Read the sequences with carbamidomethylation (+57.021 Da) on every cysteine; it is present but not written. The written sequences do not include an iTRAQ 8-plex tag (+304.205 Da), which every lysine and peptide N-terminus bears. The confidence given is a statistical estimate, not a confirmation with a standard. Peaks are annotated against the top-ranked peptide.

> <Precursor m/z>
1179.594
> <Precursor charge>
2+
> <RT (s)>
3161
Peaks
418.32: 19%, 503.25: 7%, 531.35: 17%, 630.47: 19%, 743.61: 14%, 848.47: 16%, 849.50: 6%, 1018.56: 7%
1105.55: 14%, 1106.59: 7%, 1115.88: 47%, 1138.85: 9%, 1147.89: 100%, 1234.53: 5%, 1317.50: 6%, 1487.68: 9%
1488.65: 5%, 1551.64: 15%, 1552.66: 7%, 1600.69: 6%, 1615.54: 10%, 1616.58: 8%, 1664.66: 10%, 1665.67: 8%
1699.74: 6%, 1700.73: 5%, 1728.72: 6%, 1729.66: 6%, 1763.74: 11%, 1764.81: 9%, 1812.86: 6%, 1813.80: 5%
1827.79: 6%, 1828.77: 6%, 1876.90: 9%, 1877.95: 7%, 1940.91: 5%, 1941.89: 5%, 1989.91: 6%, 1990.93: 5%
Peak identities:
503.25	y4
848.47	y7
1018.56	y9
1105.55	y10
1234.53	y11
1615.54	y14
1728.72	y15
1827.79	y16
1940.91	y17
418.32	b1
531.35	b2
630.47	b3
743.61	b4
849.50	y7 iso1
1616.58	y14 iso1
1729.66	y15 iso1
1828.77	y16 iso1
1941.89	y17 iso1
Peptide candidates:
* LIVISM[+15.9949]M[+15.9949]ESGLSEEEAQR (very high, 99%)
Mods: oxidation on M6 and oxidation on M7
Chemical formula: C91[13C]7H168N25[15N]O36S2
Theoretical neutral mass: 2357.1761 Da
Bond coverage: 9 of 17
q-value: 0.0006
Source protein: Malic enzyme (Me2, A0A0G2K502)
Protein positions: 336-353
Neutral mass: 2357.173 Da

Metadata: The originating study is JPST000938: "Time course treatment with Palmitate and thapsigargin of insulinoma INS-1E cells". Organism(s): Rattus rattus. The sample: material: INS-1E insulinoma cells; strain: INS-1E. Protein digestion was performed with trypsin. Spectra were recorded on LTQ Orbitrap Velos using CID fragmentation. Expect fragment mass errors of up to 0.5 m/z.